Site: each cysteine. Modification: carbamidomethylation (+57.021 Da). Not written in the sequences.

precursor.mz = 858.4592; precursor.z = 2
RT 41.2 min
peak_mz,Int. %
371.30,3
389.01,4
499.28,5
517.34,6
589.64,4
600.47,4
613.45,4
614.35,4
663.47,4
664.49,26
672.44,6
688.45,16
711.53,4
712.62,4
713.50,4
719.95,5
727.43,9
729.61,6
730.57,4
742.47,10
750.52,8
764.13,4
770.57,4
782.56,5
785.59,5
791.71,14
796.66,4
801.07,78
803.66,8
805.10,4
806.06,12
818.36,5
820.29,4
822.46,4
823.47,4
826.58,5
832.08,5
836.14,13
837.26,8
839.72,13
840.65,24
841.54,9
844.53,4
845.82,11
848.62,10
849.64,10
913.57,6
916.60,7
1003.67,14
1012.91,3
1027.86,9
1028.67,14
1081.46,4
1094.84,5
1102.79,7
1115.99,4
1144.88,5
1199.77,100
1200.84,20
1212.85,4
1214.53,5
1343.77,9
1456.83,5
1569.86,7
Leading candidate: DTGN[Deamidated]KPVSLDSVELIK (very high, 98%)
Elemental formula: C74H126N18O28
Bond coverage: 12 of 15
Order not fixed by the main ion series: G3-N4, S11-E13
Peaks accounted for: b4-H2O at 371.30 | b5-H2O at 499.28 | b5 at 517.34 | y11++ at 600.47 | b6 at 614.35 | y12++ at 664.49 | y6 at 688.45 | b7 at 713.50 | y14++ at 750.52 | b8-H2O at 782.56 | y7-H2O at 785.59 | y15++ at 801.07 | y7 at 803.66 | p-H2O++ at 849.64 | b9 at 913.57 | y8 at 916.60 | y9 at 1003.67 | b10 at 1028.67 | y10 at 1102.79 | y11 at 1199.77 | y11 isotope at 1200.84 | b13 at 1343.77 | b14 at 1456.83 | b15 at 1569.86

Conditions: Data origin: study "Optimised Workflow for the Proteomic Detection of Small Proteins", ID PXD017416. The sample was obtained from Bacillus subtilis subsp. subtilis str. 168. Sample details: strain: 168 trp+; material: cells (intracellular proteins); extract: Lys-C digest; method: LTQ Orbitrap Elite, CID. The fragmentation method was CID. The fragment scans are low resolution (about ±0.5 m/z).